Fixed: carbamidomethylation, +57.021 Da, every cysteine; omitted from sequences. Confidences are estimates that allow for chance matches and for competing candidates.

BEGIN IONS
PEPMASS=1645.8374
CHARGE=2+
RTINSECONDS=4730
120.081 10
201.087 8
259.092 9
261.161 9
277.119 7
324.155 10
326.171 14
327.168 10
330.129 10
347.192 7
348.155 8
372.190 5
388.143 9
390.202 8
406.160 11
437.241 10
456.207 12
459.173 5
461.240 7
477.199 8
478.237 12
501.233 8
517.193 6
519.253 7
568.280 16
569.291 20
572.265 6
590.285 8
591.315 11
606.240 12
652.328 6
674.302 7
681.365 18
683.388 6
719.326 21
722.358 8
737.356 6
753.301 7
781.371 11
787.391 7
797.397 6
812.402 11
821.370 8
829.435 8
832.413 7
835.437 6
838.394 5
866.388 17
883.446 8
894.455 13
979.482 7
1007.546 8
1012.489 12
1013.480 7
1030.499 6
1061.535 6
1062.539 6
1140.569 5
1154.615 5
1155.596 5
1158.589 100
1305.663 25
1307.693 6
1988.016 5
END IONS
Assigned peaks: 347.19 y3 +AEK | 478.24 y4 +M | 591.32 y5 +I | 722.36 y6 +M | 835.44 y7 +L | 1061.54 y9 +PE | 1158.59 y10 +P | 1305.66 y11 +F | 261.16 b2 +LF | 461.24 b4 +AE | 590.29 b5 +E | 719.33 b6 +E | 866.39 b7 +F | 979.48 b8 +L | 1140.57 y10-H2O | 572.27 b5-H2O | 838.39 a7 | 324.16 int PPE | 326.17 int PLD | 327.17 int PTQ | 330.13 int AEE | 348.16 int FAE | 372.19 int EFL-H2O | 390.20 int EFL | 406.16 int EEF | 437.24 int PPEL | 456.21 int PTQE | 459.17 int AEEE | 477.20 int FAEE | 568.28 int PPELM | 569.29 int PTQEL | 652.33 int PLDPTQ | 681.37 int PPELMI | 120.08 imm. F | 1062.54 y9 M+1
Candidate: LFAEEEFLPLDPTQELIFPPELMIMAEK
ID confidence: almost certain, 98%
Modified residues: none
Calculated mass: 3289.6542 Da
Mass error: +1.8 ppm
Share of listed intensity explained: 66%
Bonds covered: 14 of 27
Species: Homo sapiens
Stretches of unproven order: L1-F2, A3-E4, P9-I17, P20-E21, A26-K28

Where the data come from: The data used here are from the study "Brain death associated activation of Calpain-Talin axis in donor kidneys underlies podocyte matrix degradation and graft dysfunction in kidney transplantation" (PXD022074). The biological material was derived from Homo sapiens. Recorded for this sample: run type: fraction series; material: kidney cortex biopsy, pooled; fraction: gel slice 06. Protein digestion was performed with trypsin. Tandem mass spectra were obtained on Q Exactive HF.